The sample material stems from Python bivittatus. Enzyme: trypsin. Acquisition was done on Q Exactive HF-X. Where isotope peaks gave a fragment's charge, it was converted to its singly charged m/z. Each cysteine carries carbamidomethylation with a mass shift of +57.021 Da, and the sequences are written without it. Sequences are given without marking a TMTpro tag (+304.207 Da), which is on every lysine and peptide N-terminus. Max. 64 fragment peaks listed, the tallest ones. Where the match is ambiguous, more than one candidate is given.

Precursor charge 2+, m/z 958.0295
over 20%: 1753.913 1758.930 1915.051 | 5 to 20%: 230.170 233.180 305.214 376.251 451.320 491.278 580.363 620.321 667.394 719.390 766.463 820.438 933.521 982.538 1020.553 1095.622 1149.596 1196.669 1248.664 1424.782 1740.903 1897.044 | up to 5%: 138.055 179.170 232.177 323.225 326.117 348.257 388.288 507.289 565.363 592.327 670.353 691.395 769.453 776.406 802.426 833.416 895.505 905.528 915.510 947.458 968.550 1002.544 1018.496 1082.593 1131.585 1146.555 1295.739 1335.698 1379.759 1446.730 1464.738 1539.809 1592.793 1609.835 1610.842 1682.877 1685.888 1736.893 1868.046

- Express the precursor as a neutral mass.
  1914.044 Da [(m/z − 1.00728) × 2].

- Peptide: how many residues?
  The peptide has 12 residues.

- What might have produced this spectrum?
  * ADEVTLSEVSEK - very strong

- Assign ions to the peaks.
  p at 1915.05; y1 at 451.32; y3 at 667.39; b4 at 719.39; b2 at 491.28; b3 at 620.32; y6 at 982.54; b5 at 820.44; y8 at 1196.67; intact tag at 305.21; b9 at 1248.66; b8 at 1149.60; y4 at 766.46; b1 at 376.25; b6 at 933.52; y2 at 580.36; y7 at 1095.62; b7 at 1020.55; y10 at 1424.78; b8-H2O at 1131.59; b5-H2O at 802.43; b6-H2O at 915.51; y5 at 895.51; y9 at 1295.74; y11 at 1539.81; a4 at 691.40; b10 at 1335.70; b11 at 1464.74; b11-H2O at 1446.73; a1 at 348.26; b7-H2O at 1002.54; a3 at 592.33; a6 at 905.53

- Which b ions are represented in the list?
  b1, b2, b3, b4, b5, b6, b7, b8, b9, b10 and b11.